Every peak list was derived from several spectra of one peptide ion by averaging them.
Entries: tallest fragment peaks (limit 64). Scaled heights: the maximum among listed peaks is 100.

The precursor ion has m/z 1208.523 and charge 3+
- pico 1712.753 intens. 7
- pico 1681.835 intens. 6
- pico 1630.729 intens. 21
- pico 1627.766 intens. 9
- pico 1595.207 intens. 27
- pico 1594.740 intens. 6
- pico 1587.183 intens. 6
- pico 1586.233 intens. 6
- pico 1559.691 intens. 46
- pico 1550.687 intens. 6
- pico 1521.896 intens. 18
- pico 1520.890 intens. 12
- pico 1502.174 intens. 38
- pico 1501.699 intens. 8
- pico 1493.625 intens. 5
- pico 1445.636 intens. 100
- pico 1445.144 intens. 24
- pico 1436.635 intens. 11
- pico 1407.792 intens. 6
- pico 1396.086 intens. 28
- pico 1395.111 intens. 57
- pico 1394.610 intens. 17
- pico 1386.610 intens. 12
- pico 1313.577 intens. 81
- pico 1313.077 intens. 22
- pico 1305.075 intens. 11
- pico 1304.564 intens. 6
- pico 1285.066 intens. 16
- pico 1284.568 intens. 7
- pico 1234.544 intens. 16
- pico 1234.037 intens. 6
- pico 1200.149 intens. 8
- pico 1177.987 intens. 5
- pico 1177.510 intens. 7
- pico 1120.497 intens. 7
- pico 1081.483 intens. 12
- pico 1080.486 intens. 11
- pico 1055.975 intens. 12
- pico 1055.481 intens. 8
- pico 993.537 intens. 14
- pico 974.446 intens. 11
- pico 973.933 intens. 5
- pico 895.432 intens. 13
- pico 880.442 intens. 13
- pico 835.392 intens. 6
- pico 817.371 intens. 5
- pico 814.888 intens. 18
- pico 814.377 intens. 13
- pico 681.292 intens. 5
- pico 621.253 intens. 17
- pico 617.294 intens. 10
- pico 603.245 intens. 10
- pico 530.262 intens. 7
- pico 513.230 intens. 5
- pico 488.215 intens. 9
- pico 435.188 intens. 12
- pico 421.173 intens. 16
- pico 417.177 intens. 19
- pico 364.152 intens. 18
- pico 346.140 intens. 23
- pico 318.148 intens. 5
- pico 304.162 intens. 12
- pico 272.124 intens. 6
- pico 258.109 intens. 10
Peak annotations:
m/z 1445.636: y24++
m/z 1313.577: y22++
m/z 1395.111: b24++
m/z 1559.691: y26++
m/z 1502.174: y25++
m/z 1595.207: y27++
m/z 346.140: b3-H2O+
m/z 1630.729: y28++
m/z 417.177: b4-H2O+
m/z 814.888: y13++
m/z 364.152: b3+
m/z 621.253: b6+
m/z 1285.066: y21++
m/z 1234.544: y20++
m/z 421.173: int YAAD
m/z 1055.975: y17++
m/z 304.162: y2+
m/z 435.188: b4+
m/z 1386.610: b24-NH3++
m/z 1081.483: y9+
m/z 1305.075: y22-NH3++
m/z 974.446: y16++
m/z 1436.635: y24-H2O++
m/z 258.109: int AAD
m/z 603.245: b6-H2O+
m/z 617.294: y5+
m/z 488.215: b5-H2O+
m/z 1055.481: b10+
m/z 530.262: y4+
m/z 1120.497: y18++
m/z 1177.510: y19++
m/z 1304.564: y22-H2O++
m/z 835.392: b8+
m/z 1587.183: b28-H2O++
m/z 1550.687: y26-H2O++
m/z 817.371: b8-H2O+
m/z 513.230: y4-NH3+
Top candidate: EAYAADITYGTNNEYGFDYLRDN[Deamidated]MAFSPEER
ID confidence: 95%
Modified residues: deamidation on N23; Elemental formula: C159H223N39O57S; Matched intensity: 71%; Bonds covered: 19 of 30; From protein: Protein translocase subunit SecA (secA, P10408); Position in protein: 168-198; Order not fixed by the main ion series: E1-Y3, G16-D18, Y19-D22, N23-M24, A25-F26, P28-E29, E30-R31

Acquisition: The sample was taken from Escherichia coli. Fragmented by HCD.